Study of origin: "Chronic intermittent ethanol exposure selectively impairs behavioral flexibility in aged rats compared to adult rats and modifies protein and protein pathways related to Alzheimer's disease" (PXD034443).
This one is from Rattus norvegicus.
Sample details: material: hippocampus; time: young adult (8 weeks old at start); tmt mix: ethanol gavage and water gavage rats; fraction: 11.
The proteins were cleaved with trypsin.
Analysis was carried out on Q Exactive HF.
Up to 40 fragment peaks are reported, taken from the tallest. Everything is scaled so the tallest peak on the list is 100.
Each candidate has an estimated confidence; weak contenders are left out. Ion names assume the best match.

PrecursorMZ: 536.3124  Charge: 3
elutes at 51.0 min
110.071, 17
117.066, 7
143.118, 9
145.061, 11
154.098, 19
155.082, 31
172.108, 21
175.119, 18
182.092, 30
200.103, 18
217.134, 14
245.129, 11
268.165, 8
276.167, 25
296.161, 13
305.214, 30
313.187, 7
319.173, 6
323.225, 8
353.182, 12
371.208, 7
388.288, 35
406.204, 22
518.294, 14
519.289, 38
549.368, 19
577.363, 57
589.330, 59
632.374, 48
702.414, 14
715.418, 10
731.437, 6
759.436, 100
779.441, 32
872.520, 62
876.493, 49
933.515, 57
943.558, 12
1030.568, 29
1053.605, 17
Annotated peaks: y1 +R = 175.119; y3 +GS = 319.173; y4 +S = 406.204; y5 +L = 519.289; y6 +L = 632.374; y7 +F = 779.441; y8 +P = 876.493; y9 +G = 933.515; y10 +P = 1030.568; b2 +SG = 145.061; b3 +K(+304.21) = 577.363; b5 +PG = 731.437; a2 = 117.066; a3 = 549.368; internal PG = 155.082; internal PF-CO = 217.134; internal PF = 245.129; cleaved tag = 305.214
Interpretation: SGK(+304.21)PGPFLLSGSR, probability 99%
Formula: C66[13C]7H120N18[15N]2O20
Monoisotopic mass: 1605.9163 Da
Precursor mass error: -0.6 ppm
Explained intensity: 48%
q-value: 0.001
Order taken from the database: S1-G2, G11-S12